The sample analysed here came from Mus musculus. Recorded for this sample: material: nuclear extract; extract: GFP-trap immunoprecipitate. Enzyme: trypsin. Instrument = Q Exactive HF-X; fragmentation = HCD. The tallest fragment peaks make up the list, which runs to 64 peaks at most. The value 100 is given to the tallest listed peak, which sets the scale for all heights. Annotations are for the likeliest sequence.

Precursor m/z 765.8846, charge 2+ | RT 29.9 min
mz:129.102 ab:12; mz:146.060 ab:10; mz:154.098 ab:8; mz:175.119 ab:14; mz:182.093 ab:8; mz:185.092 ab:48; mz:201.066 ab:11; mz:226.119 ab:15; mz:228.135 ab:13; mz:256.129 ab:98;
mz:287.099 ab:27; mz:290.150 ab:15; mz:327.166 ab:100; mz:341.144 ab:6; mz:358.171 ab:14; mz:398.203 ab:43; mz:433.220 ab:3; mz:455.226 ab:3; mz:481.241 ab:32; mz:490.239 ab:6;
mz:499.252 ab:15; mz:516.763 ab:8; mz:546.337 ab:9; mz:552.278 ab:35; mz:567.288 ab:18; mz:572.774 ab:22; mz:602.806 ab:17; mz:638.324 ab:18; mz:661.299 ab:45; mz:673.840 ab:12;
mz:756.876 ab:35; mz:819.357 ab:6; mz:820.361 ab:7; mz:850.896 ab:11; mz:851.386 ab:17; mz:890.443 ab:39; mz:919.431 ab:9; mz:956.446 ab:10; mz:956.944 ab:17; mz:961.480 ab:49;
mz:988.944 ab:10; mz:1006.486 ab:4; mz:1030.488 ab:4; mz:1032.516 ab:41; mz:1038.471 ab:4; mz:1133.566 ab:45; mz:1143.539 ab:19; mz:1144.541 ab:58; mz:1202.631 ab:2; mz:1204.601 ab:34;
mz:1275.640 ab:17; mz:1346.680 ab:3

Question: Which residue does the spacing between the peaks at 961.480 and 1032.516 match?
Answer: A gap of 71.036 fits alanine (A), residue mass 71.037.

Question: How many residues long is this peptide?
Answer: The peptide is 18 residues long.

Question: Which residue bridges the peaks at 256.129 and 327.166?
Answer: A residue mass of 71.037, that of alanine (A), matches the observed gap of 71.037.

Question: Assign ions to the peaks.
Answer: y1 = 175.119; y5 = 433.220; y6 = 490.239; y8 = 661.299; y10 = 890.443; y11 = 961.480; y11^2 = 481.241; y12 = 1032.516; y12^2 = 516.763; y13 = 1133.566; y13^2 = 567.288; y14 = 1204.601; y14^2 = 602.806; y15 = 1275.640; y15^2 = 638.324; y16 = 1346.680; y16^2 = 673.840; b2 = 185.092; b3 = 256.129; b4 = 327.166; b5 = 398.203; b6 = 499.252; b7-H2O = 552.278; a3 = 228.135; precursor-H2O^2 = 756.876

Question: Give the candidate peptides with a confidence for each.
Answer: (ac)-AAAAATAATKGNGGGSGR (0.99)

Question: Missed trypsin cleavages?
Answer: 1 found, after K10.

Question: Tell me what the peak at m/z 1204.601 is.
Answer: mz=1204.601; ion=y14; description=the last 14 residues (ATAATKGNGGGSGR), charge 1+

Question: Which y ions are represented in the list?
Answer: y1, y5, y6, y8, y10, y11, y12, y13, y14, y15 and y16.